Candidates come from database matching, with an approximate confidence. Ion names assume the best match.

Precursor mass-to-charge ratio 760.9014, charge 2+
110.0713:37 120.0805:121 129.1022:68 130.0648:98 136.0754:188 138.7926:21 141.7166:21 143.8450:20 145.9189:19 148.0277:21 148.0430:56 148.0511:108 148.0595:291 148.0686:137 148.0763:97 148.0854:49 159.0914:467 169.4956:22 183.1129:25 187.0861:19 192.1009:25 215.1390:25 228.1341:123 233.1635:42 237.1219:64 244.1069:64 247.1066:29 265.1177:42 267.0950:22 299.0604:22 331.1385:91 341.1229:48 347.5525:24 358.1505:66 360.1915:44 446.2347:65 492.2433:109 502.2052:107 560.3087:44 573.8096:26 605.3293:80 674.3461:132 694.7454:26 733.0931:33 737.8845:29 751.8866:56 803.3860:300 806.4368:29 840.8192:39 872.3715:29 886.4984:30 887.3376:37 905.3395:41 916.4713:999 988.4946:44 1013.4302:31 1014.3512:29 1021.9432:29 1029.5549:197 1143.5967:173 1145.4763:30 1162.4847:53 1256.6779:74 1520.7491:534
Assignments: 129.10 -> y1-H2O+; 136.08 -> imm Y; 215.14 -> int(TL); 228.13 -> int(LN); 237.12 -> a2+; 247.11 -> b2-H2O+; 265.12 -> b2+; 360.19 -> b3-H2O+; 446.23 -> y5+; 492.24 -> b4+; 605.33 -> b5+; 674.35 -> y7+; 803.39 -> y8+; 916.47 -> y9+; 1029.55 -> y10+; 1143.60 -> y11+; 1256.68 -> y12+
Suggested sequence: YTLNILEDIGGGQK
Confidence: 99%
Formula: C67H109N17O23 | Explained intensity: 45% | Cleavages seen: 7 of 13 | Protein match: Plastin-2 (Lcp1, Q61233) | Protein's organism: Mus musculus

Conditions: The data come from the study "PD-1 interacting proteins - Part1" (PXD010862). organism=Mus musculus. Sample details: material: CD4+ effector T cells; extract: Strep-Tactin affinity purification of PD-1 complexes. Peptides were generated by digestion with trypsin. Source instrument: Orbitrap Fusion Lumos. These are deconvoluted peaks, so an ion of higher charge, the precursor included, can appear at its 1+ m/z.